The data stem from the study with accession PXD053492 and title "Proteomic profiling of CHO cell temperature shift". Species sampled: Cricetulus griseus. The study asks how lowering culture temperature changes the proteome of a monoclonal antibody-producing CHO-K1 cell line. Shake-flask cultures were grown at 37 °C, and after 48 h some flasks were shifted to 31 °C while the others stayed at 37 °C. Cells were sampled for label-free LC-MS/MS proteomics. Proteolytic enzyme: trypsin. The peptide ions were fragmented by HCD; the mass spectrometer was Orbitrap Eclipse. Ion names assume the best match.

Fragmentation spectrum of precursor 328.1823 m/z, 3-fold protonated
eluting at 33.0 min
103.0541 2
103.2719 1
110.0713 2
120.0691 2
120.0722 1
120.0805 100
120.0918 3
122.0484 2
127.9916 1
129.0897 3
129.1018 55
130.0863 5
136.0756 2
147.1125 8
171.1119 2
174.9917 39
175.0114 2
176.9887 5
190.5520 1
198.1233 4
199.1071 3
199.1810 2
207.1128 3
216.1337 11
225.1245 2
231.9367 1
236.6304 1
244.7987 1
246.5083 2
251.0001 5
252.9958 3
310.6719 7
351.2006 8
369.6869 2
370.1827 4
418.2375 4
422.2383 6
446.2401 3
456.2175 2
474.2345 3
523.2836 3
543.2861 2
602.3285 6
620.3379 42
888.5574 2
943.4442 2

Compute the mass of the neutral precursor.
The neutral mass is 981.525 Da, from (m/z − 1.00728) × 3.

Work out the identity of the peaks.
Imm-F = 120.0805; y1-H2O = 129.1018; y1-NH3 = 130.0863; y1 = 147.1125; int(PT-CO) = 171.1119; int(SK-H2O) = 198.1233; int(PT) = 199.1071; a2 = 207.1128; int(SK) = 216.1337; y6++ = 310.6719; y3 = 351.2006; y8++ = 418.2375; y4 = 422.2383; int(PTAGF) = 474.2345; y5 = 523.2836; b5-H2O = 543.2861; y6-H2O = 602.3285; y6 = 620.3379

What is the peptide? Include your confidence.
FSKPTAGFK
P(correct): 99%

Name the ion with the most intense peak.
At m/z 120.0805 the ion is Imm-F, which denotes the immonium ion of phenylalanine.